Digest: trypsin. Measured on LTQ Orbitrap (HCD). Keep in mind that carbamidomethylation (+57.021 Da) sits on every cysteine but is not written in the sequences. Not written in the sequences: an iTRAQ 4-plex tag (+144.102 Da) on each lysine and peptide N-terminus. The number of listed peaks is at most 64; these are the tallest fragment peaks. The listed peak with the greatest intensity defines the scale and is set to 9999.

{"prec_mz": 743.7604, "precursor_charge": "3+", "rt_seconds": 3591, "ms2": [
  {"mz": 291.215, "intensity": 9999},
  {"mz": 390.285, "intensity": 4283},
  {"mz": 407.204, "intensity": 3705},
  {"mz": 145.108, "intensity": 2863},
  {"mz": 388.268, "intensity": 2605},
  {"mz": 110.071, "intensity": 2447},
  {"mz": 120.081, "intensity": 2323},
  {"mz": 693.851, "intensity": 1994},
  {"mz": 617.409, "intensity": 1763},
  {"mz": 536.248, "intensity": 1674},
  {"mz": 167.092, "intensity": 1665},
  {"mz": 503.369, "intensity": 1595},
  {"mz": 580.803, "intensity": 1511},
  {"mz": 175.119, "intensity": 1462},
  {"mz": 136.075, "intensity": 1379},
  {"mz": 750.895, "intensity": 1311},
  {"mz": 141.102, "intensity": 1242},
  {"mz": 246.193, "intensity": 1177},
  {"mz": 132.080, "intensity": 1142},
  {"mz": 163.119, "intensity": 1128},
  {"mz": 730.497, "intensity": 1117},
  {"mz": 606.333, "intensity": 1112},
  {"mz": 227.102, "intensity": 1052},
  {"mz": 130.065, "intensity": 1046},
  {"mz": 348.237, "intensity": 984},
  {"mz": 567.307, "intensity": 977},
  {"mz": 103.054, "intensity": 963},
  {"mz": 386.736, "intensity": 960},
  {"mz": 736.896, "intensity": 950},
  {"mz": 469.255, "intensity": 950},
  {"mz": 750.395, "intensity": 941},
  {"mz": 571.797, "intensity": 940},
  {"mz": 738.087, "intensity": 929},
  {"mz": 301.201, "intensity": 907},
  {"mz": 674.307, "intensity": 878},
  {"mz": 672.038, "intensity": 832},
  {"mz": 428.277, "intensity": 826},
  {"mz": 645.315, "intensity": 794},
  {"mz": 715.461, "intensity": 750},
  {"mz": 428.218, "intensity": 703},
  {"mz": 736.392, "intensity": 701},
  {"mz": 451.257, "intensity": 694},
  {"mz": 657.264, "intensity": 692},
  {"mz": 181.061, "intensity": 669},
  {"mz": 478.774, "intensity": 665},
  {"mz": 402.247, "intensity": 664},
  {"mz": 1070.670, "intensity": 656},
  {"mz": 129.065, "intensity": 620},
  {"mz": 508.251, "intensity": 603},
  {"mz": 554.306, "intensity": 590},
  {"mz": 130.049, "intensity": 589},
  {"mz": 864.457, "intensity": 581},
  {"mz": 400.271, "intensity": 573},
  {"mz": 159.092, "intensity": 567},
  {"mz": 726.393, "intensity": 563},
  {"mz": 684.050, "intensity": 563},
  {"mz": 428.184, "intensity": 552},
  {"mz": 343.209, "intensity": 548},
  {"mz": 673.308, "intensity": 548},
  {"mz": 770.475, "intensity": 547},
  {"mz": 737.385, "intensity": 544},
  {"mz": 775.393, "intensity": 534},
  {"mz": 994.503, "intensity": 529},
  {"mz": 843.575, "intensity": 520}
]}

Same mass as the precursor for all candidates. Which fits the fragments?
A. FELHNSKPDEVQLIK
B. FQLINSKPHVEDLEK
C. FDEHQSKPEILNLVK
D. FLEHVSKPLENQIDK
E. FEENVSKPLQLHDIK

Candidate C, FDEHQSKPEILNLVK.

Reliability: very strong
Annotation: Imm-H 110.071, Imm-F 120.081, intact tag 145.108, PE internal 227.102, y1 291.215, y2 390.285, b2 407.204, y3 503.369, a3 508.251, b3 536.248, b7-H2O^2 571.797, b7^2 580.803, y4 617.409, a4 645.315, b4 673.308, b9^2 693.851, y5 730.497, precursor-NH3^3 738.087, b10^2 750.395, b10^2 13C 750.895, y11-NH3^2 770.475, y6 843.575